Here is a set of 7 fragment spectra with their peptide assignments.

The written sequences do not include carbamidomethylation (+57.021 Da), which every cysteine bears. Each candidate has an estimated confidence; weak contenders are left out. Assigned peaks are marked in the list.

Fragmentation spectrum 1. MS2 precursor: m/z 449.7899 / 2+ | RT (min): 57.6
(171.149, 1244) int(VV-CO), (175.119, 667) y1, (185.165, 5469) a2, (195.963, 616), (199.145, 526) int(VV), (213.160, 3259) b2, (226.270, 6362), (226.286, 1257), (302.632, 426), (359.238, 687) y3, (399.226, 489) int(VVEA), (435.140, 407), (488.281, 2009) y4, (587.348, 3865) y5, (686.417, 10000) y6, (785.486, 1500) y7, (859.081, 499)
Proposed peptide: IVVVEAIR (almost certain)

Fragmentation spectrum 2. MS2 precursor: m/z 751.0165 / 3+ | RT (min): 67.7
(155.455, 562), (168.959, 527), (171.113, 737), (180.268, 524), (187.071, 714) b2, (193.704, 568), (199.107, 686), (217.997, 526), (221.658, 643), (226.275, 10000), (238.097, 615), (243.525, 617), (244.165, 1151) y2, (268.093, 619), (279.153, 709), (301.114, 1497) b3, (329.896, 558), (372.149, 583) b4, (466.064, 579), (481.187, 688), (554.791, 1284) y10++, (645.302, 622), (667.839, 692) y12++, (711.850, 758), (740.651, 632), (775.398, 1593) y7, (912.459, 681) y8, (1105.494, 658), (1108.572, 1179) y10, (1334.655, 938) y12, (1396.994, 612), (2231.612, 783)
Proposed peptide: DANAPTMESPEPVHPSFEAPK (highly likely)

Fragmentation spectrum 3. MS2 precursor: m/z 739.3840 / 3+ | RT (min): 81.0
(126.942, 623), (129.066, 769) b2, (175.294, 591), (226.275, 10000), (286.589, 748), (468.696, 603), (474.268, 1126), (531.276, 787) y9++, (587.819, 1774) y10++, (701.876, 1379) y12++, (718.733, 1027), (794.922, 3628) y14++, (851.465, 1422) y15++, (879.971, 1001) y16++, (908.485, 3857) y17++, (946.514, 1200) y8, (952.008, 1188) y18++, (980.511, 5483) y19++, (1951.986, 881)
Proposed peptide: AGQGSGGISVLDLDQGGLYRPR (almost certain)

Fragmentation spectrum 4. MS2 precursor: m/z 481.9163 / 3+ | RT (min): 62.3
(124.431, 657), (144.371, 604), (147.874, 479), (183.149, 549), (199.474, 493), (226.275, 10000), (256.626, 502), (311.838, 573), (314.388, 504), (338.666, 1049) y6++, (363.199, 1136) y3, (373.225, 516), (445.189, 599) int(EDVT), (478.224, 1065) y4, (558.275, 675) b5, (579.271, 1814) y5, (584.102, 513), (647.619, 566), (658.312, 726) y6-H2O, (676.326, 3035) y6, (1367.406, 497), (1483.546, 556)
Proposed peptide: IEDVTPIPTDSTR (highly likely)

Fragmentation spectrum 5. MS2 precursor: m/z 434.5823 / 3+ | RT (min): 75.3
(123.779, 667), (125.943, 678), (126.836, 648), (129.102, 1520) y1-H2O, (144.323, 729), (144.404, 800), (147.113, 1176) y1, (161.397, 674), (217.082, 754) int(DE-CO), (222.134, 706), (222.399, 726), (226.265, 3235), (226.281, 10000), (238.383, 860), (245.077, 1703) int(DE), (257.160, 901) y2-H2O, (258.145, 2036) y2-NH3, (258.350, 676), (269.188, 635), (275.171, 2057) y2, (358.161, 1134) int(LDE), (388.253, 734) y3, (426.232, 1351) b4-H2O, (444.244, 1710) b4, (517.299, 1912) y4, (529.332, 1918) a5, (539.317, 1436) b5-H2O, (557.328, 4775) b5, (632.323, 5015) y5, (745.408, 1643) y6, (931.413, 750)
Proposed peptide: KLDSLLDELQK (almost certain)

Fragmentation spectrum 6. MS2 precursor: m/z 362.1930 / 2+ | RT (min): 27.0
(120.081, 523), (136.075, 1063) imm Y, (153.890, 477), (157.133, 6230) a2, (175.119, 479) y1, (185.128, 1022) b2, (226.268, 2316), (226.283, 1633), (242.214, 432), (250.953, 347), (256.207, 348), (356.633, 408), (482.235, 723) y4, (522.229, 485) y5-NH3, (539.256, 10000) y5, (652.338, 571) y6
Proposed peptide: ALGGSYR (almost certain)

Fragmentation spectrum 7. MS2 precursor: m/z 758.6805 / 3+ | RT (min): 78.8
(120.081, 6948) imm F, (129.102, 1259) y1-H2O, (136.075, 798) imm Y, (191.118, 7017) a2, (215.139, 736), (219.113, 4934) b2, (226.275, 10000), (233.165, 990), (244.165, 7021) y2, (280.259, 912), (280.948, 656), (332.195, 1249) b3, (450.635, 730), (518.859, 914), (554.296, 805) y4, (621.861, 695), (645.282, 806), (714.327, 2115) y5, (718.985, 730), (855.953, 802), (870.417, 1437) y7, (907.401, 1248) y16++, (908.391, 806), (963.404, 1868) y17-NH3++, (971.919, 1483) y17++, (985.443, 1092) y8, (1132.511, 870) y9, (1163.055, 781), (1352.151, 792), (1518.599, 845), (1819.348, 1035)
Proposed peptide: AFIEGGTHNTNFDGVCFYPK (highly likely)

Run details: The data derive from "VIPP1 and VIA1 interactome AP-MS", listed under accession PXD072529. The study's record names Synechocystis sp. PCC 6803 and Chlamydomonas reinhardtii. The study identifies interaction partners of the chloroplast protein VIA1 and the thylakoid remodelling factor VIPP1, using FLAG and anti-VIPP1 co-immunoprecipitation with mass spectrometry in Chlamydomonas reinhardtii under standard and high light, in wild type and via1 backgrounds, with bead-only or untagged controls. A FLAG IP of a tagged VIA1 ortholog in Synechocystis sp. PCC 6803 tests conservation. Digitonin lysis, anti-VIPP1 (Protein A Dynabeads) or anti-FLAG M2 immunoprecipitation, SDS-PAGE, in-gel reduction, alkylation and trypsin digestion; nano-LC C18 with Orbitrap Exploris 480 FAIMS DDA or Orbitrap Astral DIA. Sample conditions: extract: co-immunoprecipitation eluate, in-gel trypsin digest. Proteolytic enzyme: trypsin. Fragmented using HCD.